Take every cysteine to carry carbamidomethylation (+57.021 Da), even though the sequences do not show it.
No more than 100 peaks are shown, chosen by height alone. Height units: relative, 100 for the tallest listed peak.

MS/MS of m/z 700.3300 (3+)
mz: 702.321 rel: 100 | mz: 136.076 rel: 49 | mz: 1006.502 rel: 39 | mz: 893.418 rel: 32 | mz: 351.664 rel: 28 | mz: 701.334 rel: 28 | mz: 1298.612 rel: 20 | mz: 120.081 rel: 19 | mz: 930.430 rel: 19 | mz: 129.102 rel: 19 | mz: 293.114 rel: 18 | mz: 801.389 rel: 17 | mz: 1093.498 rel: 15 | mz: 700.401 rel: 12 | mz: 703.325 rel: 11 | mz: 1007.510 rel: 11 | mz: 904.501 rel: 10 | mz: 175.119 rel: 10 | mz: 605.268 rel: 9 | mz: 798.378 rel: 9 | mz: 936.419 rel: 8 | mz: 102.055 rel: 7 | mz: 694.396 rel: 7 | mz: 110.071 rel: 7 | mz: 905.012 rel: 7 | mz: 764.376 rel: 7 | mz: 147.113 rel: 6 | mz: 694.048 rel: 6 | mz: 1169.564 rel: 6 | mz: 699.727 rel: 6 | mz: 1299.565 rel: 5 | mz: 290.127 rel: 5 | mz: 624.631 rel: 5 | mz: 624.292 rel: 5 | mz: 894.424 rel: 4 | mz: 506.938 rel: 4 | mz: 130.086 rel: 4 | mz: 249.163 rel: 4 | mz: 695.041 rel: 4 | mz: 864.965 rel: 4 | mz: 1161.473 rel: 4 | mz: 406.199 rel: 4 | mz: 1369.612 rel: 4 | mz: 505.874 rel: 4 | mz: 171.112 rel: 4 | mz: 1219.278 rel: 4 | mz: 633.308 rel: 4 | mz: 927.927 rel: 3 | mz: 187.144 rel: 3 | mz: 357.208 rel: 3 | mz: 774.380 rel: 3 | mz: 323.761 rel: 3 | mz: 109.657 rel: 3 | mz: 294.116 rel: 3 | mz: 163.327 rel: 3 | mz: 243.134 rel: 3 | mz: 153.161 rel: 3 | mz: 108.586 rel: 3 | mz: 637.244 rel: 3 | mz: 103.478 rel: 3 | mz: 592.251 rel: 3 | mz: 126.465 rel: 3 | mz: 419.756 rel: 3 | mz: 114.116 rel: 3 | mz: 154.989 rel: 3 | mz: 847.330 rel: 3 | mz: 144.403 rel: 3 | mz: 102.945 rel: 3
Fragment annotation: 702.321 -> y5 | 136.076 -> imm(Y) | 1006.502 -> b8 | 893.418 -> b7 | 351.664 -> y5^2 | 1298.612 -> b10 | 120.081 -> b2-H2O^2 | 930.430 -> y7 | 293.114 -> int YE | 801.389 -> y6 | 1093.498 -> y8 | 703.325 -> y5+i | 1007.510 -> b8+i | 175.119 -> y1 | 605.268 -> y4 | 102.055 -> imm(E) | 764.376 -> b6 | 1169.564 -> b9 | 894.424 -> b7+i | 406.199 -> int EIY | 294.116 -> int YE+i | 243.134 -> int EI
Suggested sequence: KQLCSFEIYEVPWEDR (70%); KQLCSFEIYEVPWEN[Deamidated]R (20%)
Different peptides fit this precursor.
Neutral mass: 2097.968 Da

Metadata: The sample comes from Homo sapiens. Enzyme: trypsin. Fragmentation | HCD.